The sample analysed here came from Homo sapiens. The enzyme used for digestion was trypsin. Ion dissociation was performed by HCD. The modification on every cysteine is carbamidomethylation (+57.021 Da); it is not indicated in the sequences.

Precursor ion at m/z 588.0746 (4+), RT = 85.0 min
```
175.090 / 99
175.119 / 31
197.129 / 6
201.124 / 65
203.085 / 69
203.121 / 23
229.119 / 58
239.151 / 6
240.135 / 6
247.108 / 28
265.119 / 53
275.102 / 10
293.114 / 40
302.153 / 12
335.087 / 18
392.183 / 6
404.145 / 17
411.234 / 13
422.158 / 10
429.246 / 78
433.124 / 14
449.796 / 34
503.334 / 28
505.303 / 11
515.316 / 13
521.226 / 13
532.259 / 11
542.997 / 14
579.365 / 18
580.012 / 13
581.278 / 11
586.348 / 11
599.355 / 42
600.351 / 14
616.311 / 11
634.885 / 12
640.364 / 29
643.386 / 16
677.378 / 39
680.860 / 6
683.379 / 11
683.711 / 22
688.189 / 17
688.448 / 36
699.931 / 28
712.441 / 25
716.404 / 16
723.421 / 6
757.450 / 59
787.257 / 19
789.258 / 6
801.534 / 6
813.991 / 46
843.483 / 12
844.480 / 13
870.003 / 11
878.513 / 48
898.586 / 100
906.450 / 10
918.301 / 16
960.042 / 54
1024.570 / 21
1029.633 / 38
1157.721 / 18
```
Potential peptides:
1) AMVEYEIDLQKMPLGKLSKR: almost certain
Modifications: none
Formula: C104H177N27O30S2
Precursor mass error: +4.1 ppm
Explained intensity: 71%
Order not fixed by the main ion series: A1-M2, G15-K16, L17-K19
Peak labels:
175.119: y1
503.334: y4
688.448: y6
801.534: y7
898.586: y8
449.796: y8++
1029.633: y9
515.316: y9++
1157.721: y10
579.365: y10++
643.386: y11++
699.931: y12++
757.450: y13++
505.303: y13+++
813.991: y14++
542.997: y14+++
878.513: y15++
960.042: y16++
640.364: y16+++
1024.570: y17++
683.379: y17+++
716.404: y18+++
203.085: b2
302.153: b3
634.885: y11-NH3++
870.003: y15-NH3++
175.090: a2
201.124: int. LS
229.119: int. VE
265.119: int. EY-CO
275.102: int. EY-H2O
293.114: int. EY
392.183: int. VEY
404.145: int. EYE-H2O
422.158: int. EYE
521.226: int. VEYE
683.711: y17+++ isotope